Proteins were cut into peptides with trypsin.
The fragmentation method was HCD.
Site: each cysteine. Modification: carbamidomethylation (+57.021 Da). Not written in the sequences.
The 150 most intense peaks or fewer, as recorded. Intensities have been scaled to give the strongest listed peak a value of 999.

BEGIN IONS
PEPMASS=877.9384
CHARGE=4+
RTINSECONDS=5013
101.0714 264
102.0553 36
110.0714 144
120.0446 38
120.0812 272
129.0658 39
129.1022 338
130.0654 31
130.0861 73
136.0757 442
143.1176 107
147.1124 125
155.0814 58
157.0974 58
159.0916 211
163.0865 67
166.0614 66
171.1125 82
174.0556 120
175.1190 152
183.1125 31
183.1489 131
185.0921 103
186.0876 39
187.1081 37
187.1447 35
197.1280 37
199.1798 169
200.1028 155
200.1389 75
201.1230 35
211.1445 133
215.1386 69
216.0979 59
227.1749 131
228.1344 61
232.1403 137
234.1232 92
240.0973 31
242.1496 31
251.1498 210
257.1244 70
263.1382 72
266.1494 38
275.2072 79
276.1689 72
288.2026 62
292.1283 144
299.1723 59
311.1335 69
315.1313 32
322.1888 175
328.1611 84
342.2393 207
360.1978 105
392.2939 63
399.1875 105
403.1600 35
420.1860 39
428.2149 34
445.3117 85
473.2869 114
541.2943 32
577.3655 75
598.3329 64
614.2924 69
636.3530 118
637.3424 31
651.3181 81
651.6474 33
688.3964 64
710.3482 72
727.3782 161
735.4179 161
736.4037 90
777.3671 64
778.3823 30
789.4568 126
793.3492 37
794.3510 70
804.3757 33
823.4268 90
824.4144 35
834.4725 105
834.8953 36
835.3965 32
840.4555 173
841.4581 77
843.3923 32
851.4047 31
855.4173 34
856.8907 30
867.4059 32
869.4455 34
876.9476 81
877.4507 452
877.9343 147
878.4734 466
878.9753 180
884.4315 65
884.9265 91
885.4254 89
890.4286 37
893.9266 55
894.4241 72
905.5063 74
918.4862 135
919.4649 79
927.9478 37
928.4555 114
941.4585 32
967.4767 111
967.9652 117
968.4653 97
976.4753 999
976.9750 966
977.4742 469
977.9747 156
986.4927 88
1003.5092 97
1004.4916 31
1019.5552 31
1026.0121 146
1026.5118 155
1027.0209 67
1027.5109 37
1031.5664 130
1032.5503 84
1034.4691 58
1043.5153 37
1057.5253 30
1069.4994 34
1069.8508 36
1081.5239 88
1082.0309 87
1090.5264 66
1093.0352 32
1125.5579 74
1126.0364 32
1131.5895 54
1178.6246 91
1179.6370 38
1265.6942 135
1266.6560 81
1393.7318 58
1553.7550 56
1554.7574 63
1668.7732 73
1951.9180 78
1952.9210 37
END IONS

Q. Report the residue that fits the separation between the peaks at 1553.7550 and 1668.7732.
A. The spacing comes out at 115.0182. That corresponds to aspartate (D), residue mass 115.0269.

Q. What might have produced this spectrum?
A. ILWNAEIYQQAQVPSVDCQSFLETNEGLKK (prob. 99%)

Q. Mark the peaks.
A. y17++ 976.48, y17++ iso1 976.98, y17++ iso2 977.47, imm. Y 136.08, y1-H2O 129.10, imm. F 120.08, imm. Q 101.07, imm. W 159.09, b7 840.46, a2 199.18, b6 727.38, y17++ iso3 977.97, y18++ iso1 1026.51, internal QA 200.10, p++++ 877.93, y18++ 1026.01, internal YQ 292.13, y8 918.49, b2 227.17, y9 1031.57, y7 789.46, y1 147.11, y17-NH3++ 967.97, y17-H2O++ 967.48, internal GL-CO 143.12, internal PSVD 399.19, internal PS 185.09, y17-NH3++ iso1 968.47, b8 1003.51, y10 1178.62, y15++ iso1 884.93, b7-NH3 823.43, y15++ iso2 885.43, y19-NH3++ 1081.52, b8-NH3 986.49, y19-NH3++ iso1 1082.03, y4 445.31, internal QQA 328.16, internal GL 171.11, y17+++ 651.32, y2 275.21, y17 1951.92, b7 iso1 841.46, internal QV-CO 200.14, y20++ 1125.56, y1-NH3 130.09, y14 1668.77, b6-NH3 710.35, internal QQ 257.12, y18++ iso2 1027.02, y15++ 884.43, b5 598.33, y6 688.40, y13 iso1 1554.76, internal QV 228.13, internal QS 216.10, internal AQV 299.17, internal PS-CO 157.10, y12 1393.73, y13 1553.76, b9 1131.59, internal NA 186.09, internal YQQ 420.19, y10 iso1 1179.64, y17 iso1 1952.92, y16++ 927.95, internal VP 197.13, y23+++ 890.43, internal SV 187.11, y14++ 834.90, imm. E 102.06, internal NAEI 428.21, y17+++ iso1 651.65, y14++ iso1 835.40, internal NAE 315.13

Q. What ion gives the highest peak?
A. m/z 976.4753 is identified as y17++, representing the last 17 residues (PSVDCQSFLETNEGLKK), charge 2+.